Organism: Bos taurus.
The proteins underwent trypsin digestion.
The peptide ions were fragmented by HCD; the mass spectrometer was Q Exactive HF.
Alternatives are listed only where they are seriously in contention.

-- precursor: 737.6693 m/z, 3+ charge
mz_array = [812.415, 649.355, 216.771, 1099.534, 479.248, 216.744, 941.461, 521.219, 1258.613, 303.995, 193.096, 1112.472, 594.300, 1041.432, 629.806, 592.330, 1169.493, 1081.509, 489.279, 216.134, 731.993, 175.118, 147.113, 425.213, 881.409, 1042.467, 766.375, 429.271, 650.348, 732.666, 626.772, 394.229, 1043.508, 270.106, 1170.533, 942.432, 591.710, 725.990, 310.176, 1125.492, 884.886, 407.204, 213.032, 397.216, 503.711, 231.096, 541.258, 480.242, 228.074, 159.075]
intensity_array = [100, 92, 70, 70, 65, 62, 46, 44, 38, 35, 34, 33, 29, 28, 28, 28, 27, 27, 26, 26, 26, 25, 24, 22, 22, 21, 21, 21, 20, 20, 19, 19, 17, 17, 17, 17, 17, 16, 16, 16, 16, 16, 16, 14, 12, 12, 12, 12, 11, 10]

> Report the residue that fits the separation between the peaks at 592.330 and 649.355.
Peak-to-peak difference 57.025; matches glycine (G), residue mass 57.021.

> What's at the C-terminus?
The residue is lysine (K).

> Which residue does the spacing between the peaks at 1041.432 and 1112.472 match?
Gap 71.040: alanine (A), residue mass 71.037.

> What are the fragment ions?
147.113 = y1+ +K, 479.248 = y5+, 592.330 = y6+ +L, 649.355 = y7+ +G, 812.415 = y8+ +Y, 941.461 = y9+ +E, 1099.534 = y11+ +GT, 425.213 = b4+, 1041.432 = b9+, 521.219 = b9++, 1112.472 = b10+ +A, 1169.493 = b11+ +G, 1081.509 = y11-H2O+, 541.258 = y11-H2O++, 884.886 = y17-H2O++, 407.204 = b4-H2O+, 626.772 = b12-H2O++, 731.993 = parent-NH3+++, 159.075 = internal GT, 231.096 = internal TE

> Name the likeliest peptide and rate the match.
VSTHPQEM[Oxidation]DAGTEYGLGSSTK, 0.99

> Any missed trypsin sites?
No missed sites.

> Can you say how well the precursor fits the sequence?
The theoretical value, m/z 737.6672, yields a relative error of +2.9 ppm.